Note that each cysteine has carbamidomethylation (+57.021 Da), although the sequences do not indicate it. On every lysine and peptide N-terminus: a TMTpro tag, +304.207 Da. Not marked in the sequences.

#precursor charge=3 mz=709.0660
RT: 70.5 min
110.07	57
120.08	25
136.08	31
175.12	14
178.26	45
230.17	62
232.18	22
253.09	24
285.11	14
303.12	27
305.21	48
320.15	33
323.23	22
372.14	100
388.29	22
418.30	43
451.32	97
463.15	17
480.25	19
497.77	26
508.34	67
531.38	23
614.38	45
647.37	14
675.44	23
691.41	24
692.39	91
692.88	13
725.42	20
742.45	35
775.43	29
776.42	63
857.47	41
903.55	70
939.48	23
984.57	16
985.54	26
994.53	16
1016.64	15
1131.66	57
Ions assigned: 451.32: y1; 614.38: y2; 742.45: y3; 857.47: y4; 994.53: y5; 497.77: y5(2+); 418.30: b1; 531.38: b2; 675.44: b4; 903.55: b6; 1016.64: b7; 1131.66: b8; 725.42: y3-NH3; 253.09: DH internal; 110.07: Imm-H; 136.08: Imm-Y; 305.21: intact tag
Sequence: LLGSLDIDHN[Deamidated]QYK
Confidence: almost certain
Theoretical neutral mass: 2124.1712 Da; Explained intensity: 46%; Backbone bonds with an ion: 10 of 12; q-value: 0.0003; Measured neutral mass: 2124.176 Da; Order not fixed by the main ion series: G3-S4, L5-D6

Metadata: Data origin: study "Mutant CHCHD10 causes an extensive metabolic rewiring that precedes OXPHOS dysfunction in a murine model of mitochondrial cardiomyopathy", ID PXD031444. Taxonomy: Mus musculus. Digestion enzyme: trypsin. Measured on Orbitrap Fusion Lumos (HCD).